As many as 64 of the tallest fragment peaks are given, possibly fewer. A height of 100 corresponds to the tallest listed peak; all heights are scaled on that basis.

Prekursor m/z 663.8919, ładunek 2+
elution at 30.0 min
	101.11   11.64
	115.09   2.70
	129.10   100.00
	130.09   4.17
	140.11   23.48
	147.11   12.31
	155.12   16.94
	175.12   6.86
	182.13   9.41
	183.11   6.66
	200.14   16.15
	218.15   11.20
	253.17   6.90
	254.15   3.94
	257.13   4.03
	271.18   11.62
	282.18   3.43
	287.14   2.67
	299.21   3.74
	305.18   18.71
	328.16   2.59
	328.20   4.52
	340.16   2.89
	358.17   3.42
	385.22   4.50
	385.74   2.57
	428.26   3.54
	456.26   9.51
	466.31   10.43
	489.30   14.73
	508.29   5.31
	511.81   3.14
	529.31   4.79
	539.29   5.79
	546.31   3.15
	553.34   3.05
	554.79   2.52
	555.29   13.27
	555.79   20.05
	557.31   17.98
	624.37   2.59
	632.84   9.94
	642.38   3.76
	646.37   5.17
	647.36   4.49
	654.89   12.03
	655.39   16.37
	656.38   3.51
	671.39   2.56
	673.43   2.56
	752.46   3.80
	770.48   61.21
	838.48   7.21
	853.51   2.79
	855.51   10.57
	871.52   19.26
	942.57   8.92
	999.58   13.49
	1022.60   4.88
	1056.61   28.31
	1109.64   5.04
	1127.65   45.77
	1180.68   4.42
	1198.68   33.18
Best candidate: unidentified

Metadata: Organism(s): Homo sapiens. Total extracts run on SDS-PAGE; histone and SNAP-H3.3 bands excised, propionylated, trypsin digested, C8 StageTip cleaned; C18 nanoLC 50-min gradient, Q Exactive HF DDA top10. Digestion protease: trypsin. Fragment spectra were generated by HCD and measured on Q Exactive HF.